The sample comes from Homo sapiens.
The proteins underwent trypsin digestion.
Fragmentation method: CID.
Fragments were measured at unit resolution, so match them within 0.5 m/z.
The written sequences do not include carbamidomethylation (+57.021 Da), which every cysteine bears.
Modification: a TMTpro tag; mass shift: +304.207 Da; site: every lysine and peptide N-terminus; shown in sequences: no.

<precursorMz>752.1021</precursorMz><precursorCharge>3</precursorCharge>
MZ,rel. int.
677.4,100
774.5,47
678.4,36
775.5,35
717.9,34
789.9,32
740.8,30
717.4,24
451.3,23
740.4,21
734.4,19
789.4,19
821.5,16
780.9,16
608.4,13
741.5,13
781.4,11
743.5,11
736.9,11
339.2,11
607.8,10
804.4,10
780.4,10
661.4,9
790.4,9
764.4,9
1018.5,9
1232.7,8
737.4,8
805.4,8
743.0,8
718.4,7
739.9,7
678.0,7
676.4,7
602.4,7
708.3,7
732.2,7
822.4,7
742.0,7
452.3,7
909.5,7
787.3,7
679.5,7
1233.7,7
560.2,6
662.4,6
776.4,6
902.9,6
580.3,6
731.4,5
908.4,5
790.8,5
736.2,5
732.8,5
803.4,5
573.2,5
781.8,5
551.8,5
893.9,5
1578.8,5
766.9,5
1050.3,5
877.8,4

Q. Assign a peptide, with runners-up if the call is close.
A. SLGVLPFTLNSGSPEK (confidence 0.99)

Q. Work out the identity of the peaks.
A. 339.2 is y_3++, 451.3 is y_1, 452.3 is y_1 M+1, 580.3 is y_2, 607.8 is b_9-H2O++, 661.4 is b_4, 677.4 is y_3, 717.9 is b_11++, 736.9 is b_12-H2O++, 740.8 is y_11++, 764.4 is y_4, 774.5 is b_5, 780.4 is b_13-H2O++, 789.9 is b_13++, 803.4 is y_5-H2O, 804.4 is y_5-NH3, 821.5 is y_5, 822.4 is y_5 M+1, 908.4 is y_6, 1018.5 is b_7, 1232.7 is b_9, 1233.7 is b_9 M+1

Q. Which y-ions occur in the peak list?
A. y1, y2, y3, y4, y5, y6 and y11.